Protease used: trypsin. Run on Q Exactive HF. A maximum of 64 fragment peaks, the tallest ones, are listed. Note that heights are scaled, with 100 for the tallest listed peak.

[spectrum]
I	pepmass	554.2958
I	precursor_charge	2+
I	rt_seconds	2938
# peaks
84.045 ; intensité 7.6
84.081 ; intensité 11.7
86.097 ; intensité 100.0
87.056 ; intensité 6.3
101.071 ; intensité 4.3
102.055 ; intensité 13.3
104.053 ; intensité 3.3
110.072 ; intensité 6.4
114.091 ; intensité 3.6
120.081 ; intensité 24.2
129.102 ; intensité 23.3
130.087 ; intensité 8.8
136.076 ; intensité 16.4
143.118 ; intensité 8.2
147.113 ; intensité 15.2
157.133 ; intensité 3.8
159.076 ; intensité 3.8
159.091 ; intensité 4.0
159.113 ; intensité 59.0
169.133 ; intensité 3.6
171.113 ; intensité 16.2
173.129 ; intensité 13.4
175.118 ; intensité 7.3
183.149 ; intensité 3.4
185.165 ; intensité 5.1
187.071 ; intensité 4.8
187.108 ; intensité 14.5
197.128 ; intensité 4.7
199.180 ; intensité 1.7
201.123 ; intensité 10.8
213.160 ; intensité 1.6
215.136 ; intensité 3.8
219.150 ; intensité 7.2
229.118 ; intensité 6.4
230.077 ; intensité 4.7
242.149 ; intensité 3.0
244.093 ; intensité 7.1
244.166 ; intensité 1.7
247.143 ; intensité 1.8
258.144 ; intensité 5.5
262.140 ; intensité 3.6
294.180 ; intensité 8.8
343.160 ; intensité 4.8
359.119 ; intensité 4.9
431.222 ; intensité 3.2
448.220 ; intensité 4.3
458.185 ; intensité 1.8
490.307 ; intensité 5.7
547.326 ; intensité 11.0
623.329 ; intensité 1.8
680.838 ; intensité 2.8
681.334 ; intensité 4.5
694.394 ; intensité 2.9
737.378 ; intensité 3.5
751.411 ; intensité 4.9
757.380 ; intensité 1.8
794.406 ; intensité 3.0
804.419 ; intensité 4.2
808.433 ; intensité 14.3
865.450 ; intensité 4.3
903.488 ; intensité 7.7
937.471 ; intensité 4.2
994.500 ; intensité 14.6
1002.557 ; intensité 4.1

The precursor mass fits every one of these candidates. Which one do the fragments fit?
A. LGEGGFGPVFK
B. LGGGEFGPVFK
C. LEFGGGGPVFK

Best fit: A

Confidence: fairly confident
Annotated peaks: 84.045 (imm. E-H2O); 84.081 (imm. K-NH3); 86.097 (imm. L/I); 102.055 (imm. E); 120.081 (imm. F); 129.102 (y1-H2O); 130.087 (y1-NH3); 143.118 (a2); 147.113 (y1); 159.076 (internal-GE-CO); 169.133 (internal-PV-CO); 171.113 (b2); 187.071 (internal-GE); 197.128 (internal-PV); 219.150 (internal-VF-CO); 244.093 (internal-GEG); 247.143 (internal-VF); 294.180 (y2); 490.307 (y4); 547.326 (y5); 694.394 (y6); 751.411 (y7); 808.433 (y8); 937.471 (y9); 994.500 (y10)